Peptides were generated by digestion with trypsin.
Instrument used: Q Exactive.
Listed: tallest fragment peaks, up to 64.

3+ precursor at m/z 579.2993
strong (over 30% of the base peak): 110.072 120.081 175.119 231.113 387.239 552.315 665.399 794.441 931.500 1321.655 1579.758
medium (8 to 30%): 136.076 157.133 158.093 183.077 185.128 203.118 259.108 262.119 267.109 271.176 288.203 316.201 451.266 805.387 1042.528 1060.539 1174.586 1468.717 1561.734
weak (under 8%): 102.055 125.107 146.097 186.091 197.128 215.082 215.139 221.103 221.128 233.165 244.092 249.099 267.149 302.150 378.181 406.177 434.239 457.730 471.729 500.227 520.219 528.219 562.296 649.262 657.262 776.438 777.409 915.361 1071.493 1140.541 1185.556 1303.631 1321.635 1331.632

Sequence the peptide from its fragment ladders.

Taking the precursor at m/z 579.2993 with its charge of 3+, we get a neutral mass of 1734.876 Da.

y series, reading in from the C-terminus, initial value water plus a proton (19.018):
y1 175.119: +156.101 = R
y2 288.203: +113.084 = L/I
y3 451.266: +163.063 = Y
y4 552.315: +101.049 = T
y5 665.399: +113.084 = L/I
y6 794.441: +129.042 = E
y7 931.500: +137.059 = H
y8 1060.539: +129.039 = E
y9 1174.586: +114.047 = N
y10 1321.655: +147.069 = F
y11 1468.717: +147.062 = F
Interval from the last y ion to the full peptide (MH+): 267.17 = an unresolved gap

b ladder, read from the N-terminal end, beginning with a proton (1.007):
b2 185.128: +184.121 = a mass that would fit A + L/I
b? 805.387: +620.259 = an unresolved gap
b? 1071.493: +266.106 = a mass that would fit E + H

b 185.128 plus y 1468.717 differs from the neutral mass plus two protons by 83.05 = T(-18.01)

That gives (184.121 Da)T[-18.0106]FFNEHELTYLR; these steps do not settle the rest. L stands for leucine or isoleucine, which have the same mass.

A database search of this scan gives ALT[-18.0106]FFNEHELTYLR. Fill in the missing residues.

184.121 = AL (calculated 184.121)
The whole peptide comes to 1734.873 Da, against 1734.876 measured.

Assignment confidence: 90%
Peaks accounted for:
- immonium E, 102.055
- immonium H, 110.072
- immonium F, 120.081
- immonium Y, 136.076
- a2+, 157.133
- y1-NH3+, 158.093
- y1+, 175.119
- b2+, 185.128
- internal-LT[-18.0106], 197.128
- internal-T[-18.0106]F-CO, 203.118
- internal-LT, 215.139
- internal-T[-18.0106]F, 231.113
- internal-NE, 244.092
- internal-EH-H2O, 249.099
- internal-FN, 262.119
- internal-EH, 267.109
- y2-NH3+, 271.176
- y2+, 288.203
- internal-T[-18.0106]FF, 378.181
- y3-NH3+, 434.239
- y3+, 451.266
- b8++, 471.729
- internal-FNEH, 528.219
- y4+, 552.315
- y5+, 665.399
- y6-H2O+, 776.438
- y6-NH3+, 777.409
- y6+, 794.441
- b7+, 805.387
- y7+, 931.500
- y8-H2O+, 1042.528
- y8+, 1060.539
- b9+, 1071.493
- y9+, 1174.586
- y10+, 1321.655
- y11+, 1468.717